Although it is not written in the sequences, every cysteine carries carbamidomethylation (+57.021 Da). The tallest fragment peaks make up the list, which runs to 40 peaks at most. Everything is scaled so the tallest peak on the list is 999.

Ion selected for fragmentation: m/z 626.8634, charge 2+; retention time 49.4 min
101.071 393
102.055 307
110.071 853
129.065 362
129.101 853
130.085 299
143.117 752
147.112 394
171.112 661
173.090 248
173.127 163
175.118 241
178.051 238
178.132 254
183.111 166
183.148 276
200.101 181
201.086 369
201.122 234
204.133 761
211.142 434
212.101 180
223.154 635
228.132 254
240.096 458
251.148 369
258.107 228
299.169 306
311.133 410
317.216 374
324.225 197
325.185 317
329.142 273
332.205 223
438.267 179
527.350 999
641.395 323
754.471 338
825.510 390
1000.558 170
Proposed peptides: {"VAEQALNPLIGK": "99%"}
PTMs: none
Molecular formula: C56H97N15O17
Theoretical neutral mass: 1251.7187 Da
Precursor error: -5.1 ppm
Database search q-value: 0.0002
Protein: Methyltransferase (SCO2317, Q9KXK3)
Position in protein: 216-227
Peak labels: 147.11 y1 +K | 204.13 y2 +G | 317.22 y3 +I | 527.35 y5 +PL | 641.40 y6 +N | 754.47 y7 +L | 825.51 y8 +A | 171.11 b2 +VA | 129.10 y1-H2O | 130.09 y1-NH3 | 143.12 a2 | 299.17 internal-ALN | 311.13 internal-AEQ-H2O | 324.23 internal-PLI | 325.19 internal-LNP | 329.14 internal-AEQ | 438.27 internal-LNPL | 101.07 Imm-Q | 102.06 Imm-E

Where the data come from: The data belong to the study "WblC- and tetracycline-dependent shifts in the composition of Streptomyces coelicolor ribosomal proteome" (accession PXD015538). Source organism: Streptomyces coelicolor A3(2). YEME cultures treated with 0.25 µg/ml tetracycline for 2 h; 70S ribosomes purified by sucrose gradient, urea denatured, reduced, alkylated, trypsin digested, C18 cleaned; nanoLC C18 100 min gradient, Q Exactive HCD, label-free quantification in MaxQuant. Sample conditions: strain: A3(2); material: 70S ribosome fraction; genotype: wild type; treatment: untreated. Peptides were generated by digestion with trypsin. The measurements used Q Exactive as the mass spectrometer and HCD for fragmentation.